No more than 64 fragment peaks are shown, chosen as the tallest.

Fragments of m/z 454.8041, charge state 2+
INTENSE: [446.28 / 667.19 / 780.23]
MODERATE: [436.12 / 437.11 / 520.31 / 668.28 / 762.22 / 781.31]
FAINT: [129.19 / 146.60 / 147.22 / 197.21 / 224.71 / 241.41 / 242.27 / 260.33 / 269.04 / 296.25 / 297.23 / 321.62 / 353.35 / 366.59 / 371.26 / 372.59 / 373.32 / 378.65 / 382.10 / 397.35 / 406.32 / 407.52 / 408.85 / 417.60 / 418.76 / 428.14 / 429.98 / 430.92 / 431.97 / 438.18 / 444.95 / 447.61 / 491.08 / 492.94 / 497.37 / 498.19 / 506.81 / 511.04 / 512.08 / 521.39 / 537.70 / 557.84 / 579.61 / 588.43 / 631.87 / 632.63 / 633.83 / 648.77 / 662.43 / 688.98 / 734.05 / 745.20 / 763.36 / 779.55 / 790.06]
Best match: KIFFLLK, probability 99%
Modifications: none | Chemical formula: C48H77N9O8 | Calculated mass: 907.5895 Da | Precursor error: +4.5 ppm | Matched intensity: 38% | Protein: Damage-control phosphatase ARMT1-like metal-binding domain-containing protein (C8U37_10849, A0A2T5IKY0) | Residues: 253-259
Identified fragments: 520.31 -> y4, 521.39 -> y4 13C, 667.19 -> y5, 668.28 -> y5 13C, 762.22 -> b6, 780.23 -> y6, 781.31 -> y6 13C

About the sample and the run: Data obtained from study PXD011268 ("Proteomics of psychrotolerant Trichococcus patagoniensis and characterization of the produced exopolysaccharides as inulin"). Organism(s): Trichococcus patagoniensis. Sample conditions: strain: DSM 18806T; material: cells; treatment: growth at 0 °C; extract: French press lysate, in-gel tryptic digest; fraction: gel slice d. The sample was digested using trypsin. Acquired on LTQ Orbitrap with CID. The fragment scans are low resolution (about ±0.5 m/z).